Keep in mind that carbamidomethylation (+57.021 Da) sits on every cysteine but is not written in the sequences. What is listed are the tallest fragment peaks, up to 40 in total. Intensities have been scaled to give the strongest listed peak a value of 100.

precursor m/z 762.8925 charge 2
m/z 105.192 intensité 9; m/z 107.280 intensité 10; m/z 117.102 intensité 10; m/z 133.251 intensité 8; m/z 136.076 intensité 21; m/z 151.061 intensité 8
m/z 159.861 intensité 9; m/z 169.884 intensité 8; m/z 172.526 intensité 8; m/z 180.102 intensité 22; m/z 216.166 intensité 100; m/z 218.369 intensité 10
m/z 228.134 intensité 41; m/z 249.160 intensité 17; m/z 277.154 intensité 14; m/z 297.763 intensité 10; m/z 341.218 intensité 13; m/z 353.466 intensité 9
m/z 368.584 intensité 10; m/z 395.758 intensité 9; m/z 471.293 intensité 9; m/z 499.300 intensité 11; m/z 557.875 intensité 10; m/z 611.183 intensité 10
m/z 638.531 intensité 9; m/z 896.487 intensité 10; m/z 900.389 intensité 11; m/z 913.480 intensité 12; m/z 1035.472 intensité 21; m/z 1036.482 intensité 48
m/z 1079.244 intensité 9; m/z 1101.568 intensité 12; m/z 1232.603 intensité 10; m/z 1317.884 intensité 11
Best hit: IYFTSGTGAQPVAGR (0.85)
Calculated mass: 1523.7732 Da | Error: -1.8 ppm | Cleavages seen: 4 of 14
Labelled peaks:
imm Y: 136.076
a2: 249.160
b2: 277.154
y12: 1101.568
y10: 913.480
y5: 499.300

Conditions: For digestion, trypsin was used. Fragmentation: HCD; instrument: Q Exactive.